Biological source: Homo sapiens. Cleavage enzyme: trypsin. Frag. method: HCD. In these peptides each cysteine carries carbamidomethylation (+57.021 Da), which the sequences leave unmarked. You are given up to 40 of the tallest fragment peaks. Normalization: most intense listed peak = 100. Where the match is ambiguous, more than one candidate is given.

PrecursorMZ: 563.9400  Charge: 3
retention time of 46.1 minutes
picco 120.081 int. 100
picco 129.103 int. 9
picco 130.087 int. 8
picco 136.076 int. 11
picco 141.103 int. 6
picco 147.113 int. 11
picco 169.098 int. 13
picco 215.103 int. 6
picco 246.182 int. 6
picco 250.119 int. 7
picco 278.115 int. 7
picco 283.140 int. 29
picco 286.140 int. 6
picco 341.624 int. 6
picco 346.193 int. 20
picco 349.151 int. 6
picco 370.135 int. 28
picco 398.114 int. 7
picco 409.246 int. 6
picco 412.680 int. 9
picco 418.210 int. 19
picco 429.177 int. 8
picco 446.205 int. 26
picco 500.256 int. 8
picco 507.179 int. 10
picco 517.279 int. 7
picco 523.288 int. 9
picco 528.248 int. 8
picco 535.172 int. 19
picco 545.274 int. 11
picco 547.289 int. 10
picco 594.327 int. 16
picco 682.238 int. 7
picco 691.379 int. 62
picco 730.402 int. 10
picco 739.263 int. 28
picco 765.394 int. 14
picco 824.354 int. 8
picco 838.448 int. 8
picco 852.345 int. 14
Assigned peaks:
mz,ion
120.081,imm F
129.103,y1-H2O
130.087,y1-NH3
136.076,imm Y
141.103,int(PA-CO)
147.113,y1
169.098,int(PA)
246.182,y2
250.119,int(NY-CO)
278.115,int(NY)
283.140,int(PAN)
346.193,y6(2+)
349.151,int(ANY)
409.246,y3
446.205,int(PANY)
523.288,y4
545.274,int(PANYV)
594.327,y5
691.379,y6
838.448,y7
Proposed sequence: (carb)-CHGHFGLFPANYVK
Assignment confidence: 0.90
Mass error: +5.9 ppm
Backbone bonds with an ion: 7 of 13
Neutral mass: 1688.798 Da